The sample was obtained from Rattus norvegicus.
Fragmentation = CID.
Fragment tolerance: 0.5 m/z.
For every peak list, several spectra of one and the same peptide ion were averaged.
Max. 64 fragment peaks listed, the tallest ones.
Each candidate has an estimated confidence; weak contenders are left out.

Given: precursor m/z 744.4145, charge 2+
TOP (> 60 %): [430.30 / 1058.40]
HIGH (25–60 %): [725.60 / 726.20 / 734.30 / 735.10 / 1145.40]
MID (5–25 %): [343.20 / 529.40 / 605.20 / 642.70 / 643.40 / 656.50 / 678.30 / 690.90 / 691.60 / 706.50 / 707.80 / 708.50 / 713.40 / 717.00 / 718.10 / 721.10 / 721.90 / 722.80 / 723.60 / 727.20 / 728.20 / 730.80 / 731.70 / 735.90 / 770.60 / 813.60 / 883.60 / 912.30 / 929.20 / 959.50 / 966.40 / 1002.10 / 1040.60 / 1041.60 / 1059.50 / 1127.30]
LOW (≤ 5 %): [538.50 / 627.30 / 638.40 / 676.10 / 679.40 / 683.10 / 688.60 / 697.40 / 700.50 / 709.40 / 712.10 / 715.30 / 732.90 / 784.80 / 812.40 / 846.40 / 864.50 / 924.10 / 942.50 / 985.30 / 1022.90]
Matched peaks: y3 +PAR (343.20) | y4 +S (430.30) | y5 +V (529.40) | y7 +QI (770.60) | y8 +L (883.60) | b5 (605.20) | b7 +LQ (846.40) | b8 +I (959.50) | b9 +V (1058.40) | b10 +S (1145.40) | b6-H2O (700.50) | b8-NH3 (942.50) | b9-H2O (1040.60) | b9+i (1059.50)
Proposed sequence: SFQEILQIVSPAR
Match confidence: near certain
Elemental formula: C67H110N18O20 | Residues the ladder does not order: S1-I5, P11-R13